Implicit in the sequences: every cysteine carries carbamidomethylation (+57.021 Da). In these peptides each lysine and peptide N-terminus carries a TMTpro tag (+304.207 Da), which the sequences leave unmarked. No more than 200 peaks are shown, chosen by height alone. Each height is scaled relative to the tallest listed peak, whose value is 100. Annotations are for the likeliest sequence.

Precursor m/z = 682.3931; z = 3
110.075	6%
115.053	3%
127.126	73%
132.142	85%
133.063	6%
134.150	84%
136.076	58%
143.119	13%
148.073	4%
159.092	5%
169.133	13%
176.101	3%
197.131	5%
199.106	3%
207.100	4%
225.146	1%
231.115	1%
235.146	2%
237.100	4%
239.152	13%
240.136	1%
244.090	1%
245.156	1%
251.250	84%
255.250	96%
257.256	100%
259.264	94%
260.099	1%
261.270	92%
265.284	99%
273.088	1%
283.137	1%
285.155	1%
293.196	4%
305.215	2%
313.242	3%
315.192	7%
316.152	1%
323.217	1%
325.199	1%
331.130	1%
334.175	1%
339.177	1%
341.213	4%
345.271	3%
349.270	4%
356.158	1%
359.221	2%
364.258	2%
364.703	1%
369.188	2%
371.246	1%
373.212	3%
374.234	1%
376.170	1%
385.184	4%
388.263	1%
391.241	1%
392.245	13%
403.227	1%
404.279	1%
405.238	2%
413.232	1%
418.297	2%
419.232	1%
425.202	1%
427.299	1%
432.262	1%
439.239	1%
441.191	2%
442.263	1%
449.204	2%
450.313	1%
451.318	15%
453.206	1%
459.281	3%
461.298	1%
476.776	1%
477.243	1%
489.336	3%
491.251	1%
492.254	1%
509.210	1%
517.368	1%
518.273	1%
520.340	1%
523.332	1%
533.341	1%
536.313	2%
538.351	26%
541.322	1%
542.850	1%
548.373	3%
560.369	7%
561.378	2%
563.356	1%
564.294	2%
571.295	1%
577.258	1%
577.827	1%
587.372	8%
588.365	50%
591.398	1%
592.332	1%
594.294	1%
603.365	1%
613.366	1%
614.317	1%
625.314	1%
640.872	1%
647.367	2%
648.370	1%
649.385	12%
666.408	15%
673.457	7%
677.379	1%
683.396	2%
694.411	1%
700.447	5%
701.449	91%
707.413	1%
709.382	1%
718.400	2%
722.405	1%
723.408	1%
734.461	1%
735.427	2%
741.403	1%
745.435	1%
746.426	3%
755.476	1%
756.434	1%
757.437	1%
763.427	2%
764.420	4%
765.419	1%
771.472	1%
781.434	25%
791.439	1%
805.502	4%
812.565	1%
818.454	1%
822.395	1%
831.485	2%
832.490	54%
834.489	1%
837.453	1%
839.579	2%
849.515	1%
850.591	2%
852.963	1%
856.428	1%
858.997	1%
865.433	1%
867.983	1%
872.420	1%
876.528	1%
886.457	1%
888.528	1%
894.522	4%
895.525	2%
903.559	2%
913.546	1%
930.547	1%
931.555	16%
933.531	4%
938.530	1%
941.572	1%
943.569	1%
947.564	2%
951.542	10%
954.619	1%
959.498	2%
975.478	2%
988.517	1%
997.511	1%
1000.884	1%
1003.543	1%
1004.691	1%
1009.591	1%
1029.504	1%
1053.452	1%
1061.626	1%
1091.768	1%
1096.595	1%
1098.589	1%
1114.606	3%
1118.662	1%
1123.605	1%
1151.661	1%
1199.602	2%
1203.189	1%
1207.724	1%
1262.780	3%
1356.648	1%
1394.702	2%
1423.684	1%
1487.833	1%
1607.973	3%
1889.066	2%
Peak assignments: 451.32 [y1 +K] | 538.35 [y2 +S] | 666.41 [y3 +Q] | 781.43 [y4 +D] | 894.52 [y5 +L] | 951.54 [y6 +G] | 1114.61 [y7 +Y] | 392.25 [b1 +S] | 588.37 [b3 +PV] | 701.45 [b4 +L] | 832.49 [b5 +M] | 931.56 [b6 +V] | 520.34 [y2-H2O] | 649.39 [y3-NH3] | 763.43 [y4-H2O] | 933.53 [y6-H2O] | 1096.60 [y7-H2O] | 818.45 [y12-H2O 2+] | 913.55 [b6-H2O] | 461.30 [a2] | 560.37 [a3] | 673.46 [a4] | 903.56 [a6] | 334.18 [int(YGL)] | 449.20 [int(YGLD)] | 136.08 [immonium Y] | 305.22 [tag ion] | 127.13 [reporter] | 132.14 [reporter] | 134.15 [reporter] | 895.53 [y5 isotope]
Top hit: SPVLMVYGLDQSK (prob. 99%)
Mods: only the fixed ones; Formula: C80[13C]14H155N17[15N]4O26S; Monoisotopic mass: 2044.1524 Da; Error: +2.5 ppm; Intensity explained: 44%; Bond coverage: 11 of 12; Termini: one end was not made by the enzyme; Residues whose order the peaks leave open: P2-V3

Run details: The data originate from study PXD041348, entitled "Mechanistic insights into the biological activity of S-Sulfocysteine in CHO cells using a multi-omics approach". Organism(s): Cricetulus griseus. The sample: run type: fraction series; strain: CHO-K1 GS; material: cells; extract: tryptic peptides, high pH reversed-phase fraction; fraction: fraction 4. The protease here was trypsin. Instrument = timsTOF Pro.